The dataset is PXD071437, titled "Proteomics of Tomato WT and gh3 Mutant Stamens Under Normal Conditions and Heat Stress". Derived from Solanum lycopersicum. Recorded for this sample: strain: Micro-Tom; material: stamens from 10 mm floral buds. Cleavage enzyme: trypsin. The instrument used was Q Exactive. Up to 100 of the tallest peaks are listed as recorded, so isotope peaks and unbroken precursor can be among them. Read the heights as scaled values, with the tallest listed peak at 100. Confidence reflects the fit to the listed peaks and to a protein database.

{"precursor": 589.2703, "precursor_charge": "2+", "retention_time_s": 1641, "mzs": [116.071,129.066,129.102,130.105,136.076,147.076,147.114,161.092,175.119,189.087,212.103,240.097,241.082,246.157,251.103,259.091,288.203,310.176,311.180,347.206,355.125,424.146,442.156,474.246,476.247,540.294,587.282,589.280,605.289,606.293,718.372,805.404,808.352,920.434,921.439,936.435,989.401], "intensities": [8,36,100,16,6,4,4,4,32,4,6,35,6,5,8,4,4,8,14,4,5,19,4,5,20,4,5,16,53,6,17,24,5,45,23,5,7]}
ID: EQDSIEETAR
Posterior probability: 0.99
Could also be: -
PTMs: none
Molecular formula: C46H76N14O22
Mass error: +0.2 ppm
Intensity explained: 50%
Bonds covered: 8 of 9
Protein: Methyltransferase (A0A3Q7HLF8)
Position in protein: 319-328
Protein's organism: Solanum lycopersicum
Neutral mass: 1176.526 Da
Order not shown by the fragments: E1-Q2
Assigned peaks:
175.119  y1
240.097  b2-H2O
241.082  b2-NH3
246.157  y2
259.091  int(EE)
347.206  y3
355.125  b3-H2O
442.156  b4-H2O
476.247  y4
587.282  y5-H2O
605.289  y5
606.293  y5 13C
718.372  y6
805.404  y7
920.434  y8
921.439  y8 13C